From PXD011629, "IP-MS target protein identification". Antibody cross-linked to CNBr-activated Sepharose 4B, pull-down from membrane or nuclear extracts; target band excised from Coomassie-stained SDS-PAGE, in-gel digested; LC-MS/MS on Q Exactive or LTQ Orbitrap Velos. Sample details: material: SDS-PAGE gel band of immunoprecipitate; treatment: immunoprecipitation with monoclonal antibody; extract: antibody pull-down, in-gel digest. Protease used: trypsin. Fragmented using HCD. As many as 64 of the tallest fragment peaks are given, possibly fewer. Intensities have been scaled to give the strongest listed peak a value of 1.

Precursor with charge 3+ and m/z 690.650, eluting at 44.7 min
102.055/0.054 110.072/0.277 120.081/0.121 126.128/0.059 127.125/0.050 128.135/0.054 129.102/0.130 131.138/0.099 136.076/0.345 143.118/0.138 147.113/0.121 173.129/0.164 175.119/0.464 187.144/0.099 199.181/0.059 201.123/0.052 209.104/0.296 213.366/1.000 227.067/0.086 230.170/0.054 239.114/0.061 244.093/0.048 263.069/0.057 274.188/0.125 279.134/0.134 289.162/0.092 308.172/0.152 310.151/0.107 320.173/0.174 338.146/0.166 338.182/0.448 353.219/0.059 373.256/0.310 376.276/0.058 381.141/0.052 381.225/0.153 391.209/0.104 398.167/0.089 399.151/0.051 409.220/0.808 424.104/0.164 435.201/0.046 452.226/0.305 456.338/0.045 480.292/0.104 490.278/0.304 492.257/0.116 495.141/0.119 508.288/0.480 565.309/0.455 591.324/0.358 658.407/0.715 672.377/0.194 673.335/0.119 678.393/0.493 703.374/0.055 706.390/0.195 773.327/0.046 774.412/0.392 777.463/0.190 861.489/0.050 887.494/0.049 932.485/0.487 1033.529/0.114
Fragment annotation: {"y(1)+ +R": 175.12, "y(2)+ +N": 289.16, "y(3)+ +Y": 452.23, "y(4)+ +I": 565.31, "y(5)+ +I": 678.39, "y(6)+ +V": 777.46, "b(2)+ +QD": 244.09, "b(7)+": 773.33, "y(3)-NH3+": 435.20, "b(2)-NH3+": 227.07, "b(4)-H2O+": 398.17, "b(4)-NH3+": 399.15, "immonium E": 102.06, "immonium Y": 136.08}
Top candidate: QDATLDEEEDM[Oxidation]VIIYNR
Reliability: 0.99
Bonds covered: 8 of 16
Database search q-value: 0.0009
Taxon: Homo sapiens
Neutral mass: 2068.928 Da
Stretches of unproven order: Q1-D2, A3-E7, E8-M11